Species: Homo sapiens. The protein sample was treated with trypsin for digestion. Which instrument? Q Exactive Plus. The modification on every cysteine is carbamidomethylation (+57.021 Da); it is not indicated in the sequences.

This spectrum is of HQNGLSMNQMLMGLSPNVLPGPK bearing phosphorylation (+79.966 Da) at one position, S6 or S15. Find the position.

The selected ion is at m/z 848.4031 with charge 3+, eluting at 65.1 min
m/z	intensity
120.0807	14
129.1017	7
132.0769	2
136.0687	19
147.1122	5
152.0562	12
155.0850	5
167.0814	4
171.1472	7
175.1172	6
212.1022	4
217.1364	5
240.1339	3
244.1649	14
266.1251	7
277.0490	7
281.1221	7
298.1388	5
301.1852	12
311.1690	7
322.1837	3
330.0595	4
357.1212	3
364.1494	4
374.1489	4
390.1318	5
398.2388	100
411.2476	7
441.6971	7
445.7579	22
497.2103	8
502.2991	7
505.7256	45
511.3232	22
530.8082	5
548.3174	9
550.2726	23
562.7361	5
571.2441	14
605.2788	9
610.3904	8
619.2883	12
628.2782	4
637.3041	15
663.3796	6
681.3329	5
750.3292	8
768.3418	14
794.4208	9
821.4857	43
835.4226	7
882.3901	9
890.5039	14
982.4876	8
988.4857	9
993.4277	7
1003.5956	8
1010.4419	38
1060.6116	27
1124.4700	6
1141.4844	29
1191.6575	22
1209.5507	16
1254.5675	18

The modification sits at S15, so the peptide is HQNGLSMNQMLMGLS[Phospho]PNVLPGPK. The site that agrees with b9^2 at 505.7256, b9 at 1010.4419 and b10 at 1141.4844 is S15 and not S6.

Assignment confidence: almost certain
Peak assignments:
129.1017	y1-H2O
147.1122	y1
212.1022	internal PN
244.1649	y2
266.1251	b2
301.1852	y3
311.1690	internal PNV
374.1489	internal MNQ
398.2388	y4
411.2476	y8^2
441.6971	b8^2
445.7579	y9-H3PO4^2
497.2103	b9-NH3^2
502.2991	y10-H3PO4^2
505.7256	b9^2
511.3232	y5
530.8082	y11-H3PO4^2
550.2726	b5
562.7361	b10-NH3^2
571.2441	b10^2
610.3904	y6
619.2883	b6-H2O
637.3041	b6
750.3292	b7-H2O
768.3418	b7
821.4857	y8
882.3901	b8
890.5039	y9-H3PO4
988.4857	y9
1003.5956	y10-H3PO4
1010.4419	b9
1060.6116	y11-H3PO4
1141.4844	b10
1191.6575	y12-H3PO4
1254.5675	b11